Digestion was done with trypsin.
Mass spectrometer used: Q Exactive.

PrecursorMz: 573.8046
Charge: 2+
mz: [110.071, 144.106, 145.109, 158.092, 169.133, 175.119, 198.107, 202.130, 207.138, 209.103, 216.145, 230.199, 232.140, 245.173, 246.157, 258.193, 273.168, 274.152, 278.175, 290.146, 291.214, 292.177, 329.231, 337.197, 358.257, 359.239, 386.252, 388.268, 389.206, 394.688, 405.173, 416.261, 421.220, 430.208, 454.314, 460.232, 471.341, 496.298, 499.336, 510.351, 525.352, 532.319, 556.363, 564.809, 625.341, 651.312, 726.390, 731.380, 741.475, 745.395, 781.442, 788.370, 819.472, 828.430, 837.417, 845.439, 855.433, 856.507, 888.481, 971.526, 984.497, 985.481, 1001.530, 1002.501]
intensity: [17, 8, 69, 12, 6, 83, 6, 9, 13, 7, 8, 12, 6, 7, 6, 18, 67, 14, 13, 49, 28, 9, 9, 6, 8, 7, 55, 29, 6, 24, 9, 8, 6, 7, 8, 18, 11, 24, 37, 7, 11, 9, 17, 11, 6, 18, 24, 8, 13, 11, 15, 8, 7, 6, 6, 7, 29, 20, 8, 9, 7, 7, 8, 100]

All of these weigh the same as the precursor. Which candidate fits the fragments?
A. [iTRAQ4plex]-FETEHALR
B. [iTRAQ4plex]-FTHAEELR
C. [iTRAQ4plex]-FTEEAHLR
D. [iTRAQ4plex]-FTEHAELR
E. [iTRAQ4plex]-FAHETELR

[iTRAQ4plex]-FETEHALR, candidate A.

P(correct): 0.99
Fragment matches: 110.071: Imm-H, 145.109: tag ion, 158.092: y(1)-NH3, 175.119: y(1), 292.177: b(1), 359.239: y(3), 394.688: b(5)²⁺, 421.220: b(2), 430.208: b(6)²⁺, 496.298: y(4), 625.341: y(5), 651.312: b(4), 726.390: y(6), 788.370: b(5), 837.417: y(7)-H2O, 855.433: y(7)